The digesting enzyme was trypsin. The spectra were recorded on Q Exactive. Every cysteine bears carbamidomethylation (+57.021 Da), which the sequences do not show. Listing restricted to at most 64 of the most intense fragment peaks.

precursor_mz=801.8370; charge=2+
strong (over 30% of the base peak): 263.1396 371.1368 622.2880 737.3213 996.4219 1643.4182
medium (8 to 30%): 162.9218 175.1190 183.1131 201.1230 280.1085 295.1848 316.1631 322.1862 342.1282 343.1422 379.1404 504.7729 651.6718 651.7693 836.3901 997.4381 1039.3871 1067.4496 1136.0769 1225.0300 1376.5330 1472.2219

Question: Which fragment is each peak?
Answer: 175.1190 is y(1) +R; 322.1862 is y(2) +F; 622.2880 is y(5) +GNE; 737.3213 is y(6) +D; 836.3901 is y(7) +V; 996.4219 is y(8) +C; 1067.4496 is y(9) +A; 371.1368 is b(3)-18; 201.1230 is a(2); 379.1404 is internal-CFA

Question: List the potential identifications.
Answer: EVCFACVDGNEFR
Conf.: firm, 99%

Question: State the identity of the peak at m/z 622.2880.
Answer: m/z 622.2880 = y(5); the last 5 residues (GNEFR), charge 1+.

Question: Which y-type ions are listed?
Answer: y1, y2, y5, y6, y7, y8 and y9.

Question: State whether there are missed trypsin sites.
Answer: Count: 0.

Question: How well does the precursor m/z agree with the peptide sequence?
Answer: The computed m/z is 801.8374; the error is therefore -0.5 ppm.